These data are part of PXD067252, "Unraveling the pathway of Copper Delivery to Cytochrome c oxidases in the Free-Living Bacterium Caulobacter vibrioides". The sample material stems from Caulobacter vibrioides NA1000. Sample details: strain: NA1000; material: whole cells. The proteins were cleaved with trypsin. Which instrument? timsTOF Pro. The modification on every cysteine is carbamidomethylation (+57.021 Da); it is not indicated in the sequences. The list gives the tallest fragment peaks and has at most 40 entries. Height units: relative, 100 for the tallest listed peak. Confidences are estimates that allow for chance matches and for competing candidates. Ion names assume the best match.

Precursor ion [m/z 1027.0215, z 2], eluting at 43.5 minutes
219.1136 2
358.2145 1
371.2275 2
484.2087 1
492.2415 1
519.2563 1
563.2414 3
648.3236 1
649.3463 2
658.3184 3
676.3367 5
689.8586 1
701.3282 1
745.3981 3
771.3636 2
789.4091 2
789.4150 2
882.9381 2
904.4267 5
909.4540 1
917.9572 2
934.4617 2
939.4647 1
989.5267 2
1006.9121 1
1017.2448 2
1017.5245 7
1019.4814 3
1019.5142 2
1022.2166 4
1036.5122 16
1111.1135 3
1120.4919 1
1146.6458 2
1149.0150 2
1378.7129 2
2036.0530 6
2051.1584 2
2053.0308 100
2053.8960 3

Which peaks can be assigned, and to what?
219.1136 -> b2; 492.2415 -> y3; 563.2414 -> b6; 658.3184 -> b7-H2O; 676.3367 -> b7; 771.3636 -> y6; 789.4150 -> b8; 904.4267 -> b9; 909.4540 -> y17-NH3²⁺; 917.9572 -> y17²⁺; 939.4647 -> y8; 989.5267 -> a10; 1017.5245 -> b10; 1019.4814 -> y9-NH3; 1036.5122 -> y9; 2053.0308 -> parent

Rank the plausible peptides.
1. AFADTGLLDIPPAAHAWMR, near certain, 99%

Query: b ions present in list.
b2, b6, b7, b8, b9 and b10.

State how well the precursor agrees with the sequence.
Theoretical m/z = 1027.0198, thus error = +1.6 ppm.